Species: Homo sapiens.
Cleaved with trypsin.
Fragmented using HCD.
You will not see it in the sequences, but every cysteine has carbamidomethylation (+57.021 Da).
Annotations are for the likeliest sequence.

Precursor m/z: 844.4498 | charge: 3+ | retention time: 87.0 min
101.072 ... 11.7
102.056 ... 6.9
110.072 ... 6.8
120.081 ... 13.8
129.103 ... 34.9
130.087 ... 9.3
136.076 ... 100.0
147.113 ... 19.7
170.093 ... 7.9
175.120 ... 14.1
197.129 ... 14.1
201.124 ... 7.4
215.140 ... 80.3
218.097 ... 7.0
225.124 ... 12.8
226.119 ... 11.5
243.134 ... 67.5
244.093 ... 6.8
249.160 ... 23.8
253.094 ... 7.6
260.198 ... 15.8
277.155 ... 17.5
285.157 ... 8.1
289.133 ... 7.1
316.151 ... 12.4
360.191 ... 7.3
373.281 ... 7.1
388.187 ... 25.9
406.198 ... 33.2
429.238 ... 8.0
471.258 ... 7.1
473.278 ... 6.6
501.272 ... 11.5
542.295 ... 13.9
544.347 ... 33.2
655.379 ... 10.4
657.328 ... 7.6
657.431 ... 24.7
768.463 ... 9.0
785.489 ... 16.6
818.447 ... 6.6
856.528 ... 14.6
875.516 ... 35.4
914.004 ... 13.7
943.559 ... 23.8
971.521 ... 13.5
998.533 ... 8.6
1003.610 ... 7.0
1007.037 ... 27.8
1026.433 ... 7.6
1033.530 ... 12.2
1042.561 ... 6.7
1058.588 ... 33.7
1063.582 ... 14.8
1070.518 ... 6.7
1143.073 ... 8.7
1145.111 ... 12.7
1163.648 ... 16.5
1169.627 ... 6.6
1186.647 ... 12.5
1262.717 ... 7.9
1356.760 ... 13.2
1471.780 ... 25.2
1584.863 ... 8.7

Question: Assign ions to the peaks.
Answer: 147.11 y1; 260.20 y2; 373.28 y3; 544.35 y5; 657.43 y6; 785.49 y7; 856.53 y8; 943.56 y9; 1058.59 y10; 1186.65 y11; 1356.76 y13; 1471.78 y14; 1584.86 y15; 914.00 y17^2; 971.52 y18^2; 1007.04 y19^2; 1063.58 y20^2; 1145.11 y21^2; 243.13 b2; 406.20 b3; 129.10 y1-H2O; 130.09 y1-NH3; 768.46 y7-NH3; 1169.63 y11-NH3; 225.12 b2-H2O; 388.19 b3-H2O; 501.27 b4-H2O; 1042.56 b9-H2O; 102.06 a1; 215.14 a2; 244.09 int QD; 249.16 int LY-CO; 277.16 int LY; 285.16 int LGN; 471.26 int DNKL; 101.07 immonium Q; 136.08 immonium Y

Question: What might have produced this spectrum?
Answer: ELYLADNKLN[Deamidated]GLQDSAQLGNLLK (99%)

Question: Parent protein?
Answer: Protein phosphatase 1 regulatory subunit 37 (PPP1R37, O75864), residues 251 to 273.